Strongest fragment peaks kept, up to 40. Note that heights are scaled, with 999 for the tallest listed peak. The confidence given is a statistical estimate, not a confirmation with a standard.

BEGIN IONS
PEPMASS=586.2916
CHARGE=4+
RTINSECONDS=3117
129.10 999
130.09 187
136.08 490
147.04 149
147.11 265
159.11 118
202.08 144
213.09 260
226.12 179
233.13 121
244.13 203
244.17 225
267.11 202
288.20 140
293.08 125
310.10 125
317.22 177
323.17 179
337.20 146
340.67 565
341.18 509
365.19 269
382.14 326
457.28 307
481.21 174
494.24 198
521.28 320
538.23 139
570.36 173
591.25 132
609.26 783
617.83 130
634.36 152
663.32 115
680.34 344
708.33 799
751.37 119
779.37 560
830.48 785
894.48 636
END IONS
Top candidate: AGVHEDVAAGSNPDKPYLGM(+15.99)GLK (0.99)
Theoretical neutral mass: 2341.1372 Da | Precursor mass error: +0.0 ppm | Cleavages seen: 11 of 22 | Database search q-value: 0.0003 | Protein's organism: Treponema denticola | Measured neutral mass: 2341.137 Da | Stretches of unproven order: A1-H4, A9-N12, P13-K15, P16-Y17, G19-M20, G21-L22
Annotation: y1-H2O (129.10), y1-NH3 (130.09), imm(Y) (136.08), y1 (147.11), y3++ (159.11), int. SN (202.08), int. PD (213.09), int. DK (244.13), int. HE (267.11), y3 (317.22), a4 (337.20), int. PDK (341.18), b4 (365.19), int. HED (382.14), y5-CH4SO (457.28), int. VHED (481.21), b5 (494.24), y5 (521.28), y6-CH4SO (570.36), b6-H2O (591.25), b6 (609.26), y11++ (617.83), y6 (634.36), a7 (680.34), b7 (708.33), a8 (751.37), b8 (779.37), y8-CH4SO (830.48), y8 (894.48)

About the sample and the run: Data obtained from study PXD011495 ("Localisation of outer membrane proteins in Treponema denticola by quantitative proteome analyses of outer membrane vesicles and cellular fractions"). Sample organism: Treponema denticola ATCC 35405. Recorded for this sample: strain: ATCC 35405. The protease here was trypsin. MS instrument: Q Exactive | fragmentation: HCD.